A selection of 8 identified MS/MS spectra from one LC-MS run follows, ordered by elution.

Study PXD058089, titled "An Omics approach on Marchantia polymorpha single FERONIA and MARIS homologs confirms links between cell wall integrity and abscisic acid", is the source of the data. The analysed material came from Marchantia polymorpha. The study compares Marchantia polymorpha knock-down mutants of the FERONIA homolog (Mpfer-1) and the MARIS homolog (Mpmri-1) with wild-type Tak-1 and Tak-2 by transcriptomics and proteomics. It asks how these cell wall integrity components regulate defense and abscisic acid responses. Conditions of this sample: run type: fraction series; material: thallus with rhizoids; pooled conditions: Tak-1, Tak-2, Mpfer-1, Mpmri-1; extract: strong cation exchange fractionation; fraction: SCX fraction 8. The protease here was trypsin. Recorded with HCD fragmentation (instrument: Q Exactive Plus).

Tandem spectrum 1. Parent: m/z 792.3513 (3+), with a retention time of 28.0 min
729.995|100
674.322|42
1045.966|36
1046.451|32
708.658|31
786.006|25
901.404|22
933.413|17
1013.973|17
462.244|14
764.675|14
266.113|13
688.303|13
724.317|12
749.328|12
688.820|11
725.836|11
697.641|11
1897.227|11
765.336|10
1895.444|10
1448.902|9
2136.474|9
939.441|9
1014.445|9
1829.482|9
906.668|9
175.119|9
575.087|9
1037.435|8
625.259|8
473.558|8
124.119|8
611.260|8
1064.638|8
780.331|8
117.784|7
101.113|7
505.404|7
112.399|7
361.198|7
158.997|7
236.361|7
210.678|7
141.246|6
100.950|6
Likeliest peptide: EGPPQSM(ox)QQHGGGQHQPDTWR with an M+1 precursor
Confidence: fairly confident
PTMs: oxidation on M7 | Theoretical neutral mass: 2373.0305 Da | Matched intensity: 49% | From protein: BAT2 N-terminal domain-containing protein (AXG93_1487s1160, A0A176WN51) | Taxon: Marchantia polymorpha
Marked peaks: 175.12 y1, 266.11 b3-H2O, 361.20 y2, 462.24 y3, 674.32 y5, 688.30 y12(2+), 697.64 y18(3+), 730.00 y19(3+), 786.01 precursor-H2O(3+), 901.40 y16-CH4SO(2+), 933.41 y16(2+), 939.44 y7, 1037.44 y18-NH3(2+), 1045.97 y18(2+)

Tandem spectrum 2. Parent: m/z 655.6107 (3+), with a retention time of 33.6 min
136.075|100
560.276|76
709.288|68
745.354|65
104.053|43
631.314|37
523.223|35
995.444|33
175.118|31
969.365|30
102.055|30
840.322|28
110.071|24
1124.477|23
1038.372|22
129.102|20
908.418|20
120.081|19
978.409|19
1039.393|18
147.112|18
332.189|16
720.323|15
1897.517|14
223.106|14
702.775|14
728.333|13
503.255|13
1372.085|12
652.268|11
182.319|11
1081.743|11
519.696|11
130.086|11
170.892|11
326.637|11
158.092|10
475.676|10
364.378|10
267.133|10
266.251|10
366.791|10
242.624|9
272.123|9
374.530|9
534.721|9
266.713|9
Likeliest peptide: HGAAGEEGMESYNAGAQER with an M+1 precursor
Confidence: confident
PTMs: none | Theoretical neutral mass: 1962.8126 Da | Matched intensity: 69%
Marked peaks: 102.06 immonium E, 104.05 immonium M, 110.07 immonium H, 136.08 immonium Y, 158.09 y1-NH3, 175.12 y1, 326.64 b7(2+), 503.26 y4, 519.70 b11-H2O(2+), 523.22 b6, 560.28 y5, 631.31 y6, 652.27 b7, 702.78 b14(2+), 709.29 b8, 728.33 y7-NH3, 745.35 y7, 840.32 b9, 908.42 y8, 969.37 b10, 995.44 y9, 1124.48 y10

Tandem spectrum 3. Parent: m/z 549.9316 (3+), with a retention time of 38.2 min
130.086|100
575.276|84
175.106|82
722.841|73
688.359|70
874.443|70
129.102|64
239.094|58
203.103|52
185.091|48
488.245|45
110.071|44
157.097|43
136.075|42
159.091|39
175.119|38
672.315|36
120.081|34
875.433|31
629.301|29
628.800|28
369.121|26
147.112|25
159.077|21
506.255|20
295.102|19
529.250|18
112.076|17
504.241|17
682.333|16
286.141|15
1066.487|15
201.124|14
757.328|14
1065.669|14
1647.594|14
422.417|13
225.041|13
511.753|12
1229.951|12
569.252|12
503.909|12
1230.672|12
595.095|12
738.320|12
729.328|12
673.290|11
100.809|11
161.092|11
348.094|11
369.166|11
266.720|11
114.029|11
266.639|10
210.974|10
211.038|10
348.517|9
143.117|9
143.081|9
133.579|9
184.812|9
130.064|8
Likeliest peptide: TTTSTGSHWISPSER with an M+1 precursor
Confidence: confident
PTMs: none | Theoretical neutral mass: 1645.7696 Da | Matched intensity: 49% | From protein: RCC1-like domain-containing protein (AXG93_4080s1070, A0A176VV40) | Taxon: Marchantia polymorpha
Marked peaks: 110.07 immonium H, 159.08 TG internal, 159.09 immonium W, 175.11 a2, 175.12 y1, 185.09 b2-H2O, 201.12 IS internal, 203.10 b2, 286.14 b3-H2O, 488.25 y4, 506.26 y8(2+), 575.28 y5, 628.80 b12(2+), 629.30 b12(2+)+i, 672.32 b13(2+), 688.36 y6, 722.84 y13(2+), 874.44 y7

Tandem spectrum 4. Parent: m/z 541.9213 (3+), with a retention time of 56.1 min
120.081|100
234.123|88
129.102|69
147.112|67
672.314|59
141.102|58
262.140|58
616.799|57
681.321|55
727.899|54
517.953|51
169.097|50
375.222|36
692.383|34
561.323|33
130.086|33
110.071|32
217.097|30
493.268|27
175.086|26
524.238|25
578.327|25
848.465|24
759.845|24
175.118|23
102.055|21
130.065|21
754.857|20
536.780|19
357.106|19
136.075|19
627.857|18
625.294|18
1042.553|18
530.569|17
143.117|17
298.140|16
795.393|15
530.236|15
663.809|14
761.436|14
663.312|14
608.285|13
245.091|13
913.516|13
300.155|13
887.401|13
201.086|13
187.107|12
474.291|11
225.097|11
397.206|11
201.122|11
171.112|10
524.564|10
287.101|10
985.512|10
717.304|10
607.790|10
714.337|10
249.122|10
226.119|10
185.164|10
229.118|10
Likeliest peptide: NFEC(cam)SHSSLSVLDK with an M+1 precursor
Confidence: confident
PTMs: carbamidomethylation on C4 | Theoretical neutral mass: 1621.7406 Da | Matched intensity: 58%
Marked peaks: 102.06 immonium E, 110.07 immonium H, 120.08 immonium F, 129.10 y1-H2O, 130.09 y1-NH3, 147.11 y1, 169.10 SV-H2O internal, 187.11 SV internal, 201.12 SL internal, 225.10 SH internal, 229.12 LD internal, 234.12 a2, 245.09 b2-NH3, 262.14 y2, 375.22 y3, 474.29 y4, 493.27 y9(2+), 536.78 y10(2+), 561.32 y5, 607.79 y11-H2O(2+), 608.29 y11-NH3(2+), 616.80 y11(2+), 672.31 b12-H2O(2+), 681.32 b12(2+), 754.86 y13(2+), 761.44 y7, 848.47 y8, 985.51 y9

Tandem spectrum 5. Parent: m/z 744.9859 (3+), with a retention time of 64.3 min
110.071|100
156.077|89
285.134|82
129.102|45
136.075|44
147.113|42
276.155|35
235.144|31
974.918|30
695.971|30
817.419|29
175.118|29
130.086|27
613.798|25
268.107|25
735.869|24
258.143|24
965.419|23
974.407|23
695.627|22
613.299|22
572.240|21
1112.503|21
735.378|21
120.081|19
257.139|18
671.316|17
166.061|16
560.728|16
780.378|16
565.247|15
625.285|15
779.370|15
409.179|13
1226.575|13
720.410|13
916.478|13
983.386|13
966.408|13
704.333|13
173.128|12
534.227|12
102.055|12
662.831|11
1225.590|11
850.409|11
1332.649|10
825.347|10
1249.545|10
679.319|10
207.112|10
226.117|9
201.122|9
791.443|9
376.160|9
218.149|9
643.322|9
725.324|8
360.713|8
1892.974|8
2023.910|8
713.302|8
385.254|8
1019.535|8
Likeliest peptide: FHEENYYHFDATISSDEK with an M+1 precursor
Confidence: fairly confident
PTMs: none | Theoretical neutral mass: 2230.9443 Da | Matched intensity: 51% | From protein: Uncharacterized protein (Mp_7g06490, A0AAF6BWS5) | Taxon: Marchantia polymorpha
Marked peaks: 102.06 immonium E, 110.07 immonium H, 120.08 immonium F, 129.10 y1-H2O, 130.09 y1-NH3, 136.08 immonium Y, 147.11 y1, 173.13 IS-CO internal, 201.12 IS internal, 257.14 a2, 258.14 y2-H2O, 276.16 y2, 285.13 b2, 560.73 b8(2+), 565.25 y5, 625.29 y11(2+), 695.63 y17(3+), 779.37 y7, 780.38 y7+i, 825.35 b13-H2O(2+), 850.41 y8, 965.42 y16-H2O(2+), 974.41 y16(2+), 983.39 b7, 1112.50 y10, 1249.55 y11

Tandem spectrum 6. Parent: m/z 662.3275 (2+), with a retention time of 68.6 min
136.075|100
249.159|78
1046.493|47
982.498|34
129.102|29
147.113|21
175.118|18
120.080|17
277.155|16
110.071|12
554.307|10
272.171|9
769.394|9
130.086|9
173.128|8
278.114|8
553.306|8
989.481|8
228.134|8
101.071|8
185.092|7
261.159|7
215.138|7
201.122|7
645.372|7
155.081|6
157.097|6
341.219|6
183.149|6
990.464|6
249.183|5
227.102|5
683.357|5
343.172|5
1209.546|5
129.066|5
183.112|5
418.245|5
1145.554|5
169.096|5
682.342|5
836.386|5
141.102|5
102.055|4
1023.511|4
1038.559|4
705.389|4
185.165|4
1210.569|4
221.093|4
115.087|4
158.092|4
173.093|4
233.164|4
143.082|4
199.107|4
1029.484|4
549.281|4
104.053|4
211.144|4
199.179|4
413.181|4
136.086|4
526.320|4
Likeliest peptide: LYGGYSQM(ox)FIK with an M+1 precursor
Confidence: confident
PTMs: oxidation on M8 | Theoretical neutral mass: 1321.6377 Da | Matched intensity: 64%
Marked peaks: 101.07 immonium Q, 104.05 immonium M, 120.08 immonium F, 129.10 y1-H2O, 130.09 y1-NH3, 136.08 immonium Y, 147.11 y1, 221.09 YG internal, 233.16 FI-CO internal, 249.16 a2, 261.16 FI internal, 277.16 b2, 278.11 YGG internal, 554.31 y4, 705.39 y6-CH4SO, 769.39 y6, 982.50 y9-CH4SO, 989.48 y8, 1029.48 y9-NH3, 1046.49 y9, 1209.55 y10

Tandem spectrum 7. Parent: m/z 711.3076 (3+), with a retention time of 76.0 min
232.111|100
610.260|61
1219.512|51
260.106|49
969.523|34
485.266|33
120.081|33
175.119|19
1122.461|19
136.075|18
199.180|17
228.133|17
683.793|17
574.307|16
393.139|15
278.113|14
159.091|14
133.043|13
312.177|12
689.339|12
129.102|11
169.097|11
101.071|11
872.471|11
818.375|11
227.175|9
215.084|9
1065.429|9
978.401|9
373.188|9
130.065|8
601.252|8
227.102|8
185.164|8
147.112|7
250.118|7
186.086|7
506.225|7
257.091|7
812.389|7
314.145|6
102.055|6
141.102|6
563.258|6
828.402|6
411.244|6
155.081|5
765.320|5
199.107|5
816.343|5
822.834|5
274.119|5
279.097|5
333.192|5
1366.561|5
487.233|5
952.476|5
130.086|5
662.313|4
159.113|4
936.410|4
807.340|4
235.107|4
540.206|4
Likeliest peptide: C(cam)VINYDFPGSC(cam)EDYVHR with an M+1 precursor
Confidence: confident
PTMs: carbamidomethylation on C1 and carbamidomethylation on C11 | Theoretical neutral mass: 2129.8935 Da | Matched intensity: 66%
Marked peaks: 102.06 immonium E, 120.08 immonium F, 133.04 a1, 136.08 immonium Y, 155.08 PG internal, 175.12 y1, 228.13 IN internal, 232.11 a2, 250.12 NY-CO internal, 260.11 b2, 278.11 NY internal, 279.10 YD internal, 312.18 y2, 373.19 b3, 393.14 NYD internal, 411.24 y3, 487.23 b4, 506.23 INYD internal, 540.21 NYDF internal, 574.31 y4, 601.25 y10-H2O(2+), 610.26 y10(2+), 683.79 y11(2+), 689.34 y5, 765.32 b6, 818.38 y6, 822.83 y13(2+), 936.41 y15(2+), 978.40 y7, 1065.43 y8, 1122.46 y9, 1219.51 y10

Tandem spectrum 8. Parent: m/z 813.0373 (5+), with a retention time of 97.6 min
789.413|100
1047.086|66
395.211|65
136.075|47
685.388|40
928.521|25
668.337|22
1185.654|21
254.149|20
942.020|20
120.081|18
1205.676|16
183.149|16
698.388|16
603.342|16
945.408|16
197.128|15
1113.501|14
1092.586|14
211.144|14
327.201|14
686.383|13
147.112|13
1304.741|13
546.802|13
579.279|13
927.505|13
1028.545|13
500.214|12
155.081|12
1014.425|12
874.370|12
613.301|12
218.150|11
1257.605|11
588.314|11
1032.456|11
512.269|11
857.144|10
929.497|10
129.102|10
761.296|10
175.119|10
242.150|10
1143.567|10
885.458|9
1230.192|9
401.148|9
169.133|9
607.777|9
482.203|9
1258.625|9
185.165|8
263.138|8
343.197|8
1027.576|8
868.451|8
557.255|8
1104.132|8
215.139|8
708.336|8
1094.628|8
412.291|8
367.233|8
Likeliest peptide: AGDSTAEELASVTQLQGPVLPIISERPAVELVPITAEMK with an M+1 precursor
Confidence: fairly confident
PTMs: none | Theoretical neutral mass: 4059.1450 Da | Matched intensity: 43% | From protein: 60S ribosomal protein L13 (AXG93_891s1000, A0A176VM06) | Taxon: Marchantia polymorpha
Marked peaks: 129.10 y1-H2O, 147.11 y1, 254.15 GPV internal, 343.20 TQL internal, 367.23 GPVL internal, 395.21 y7(2+), 512.27 PITAE internal, 579.28 y5, 698.39 y19(3+), 761.30 b8, 789.41 y7, 874.37 b9, 942.02 y17(2+), 945.41 b10, 1014.43 b11-H2O, 1032.46 b11, 1047.09 y19(2+), 1094.63 y20-H2O(2+), 1113.50 b12-H2O, 1230.19 y23(2+)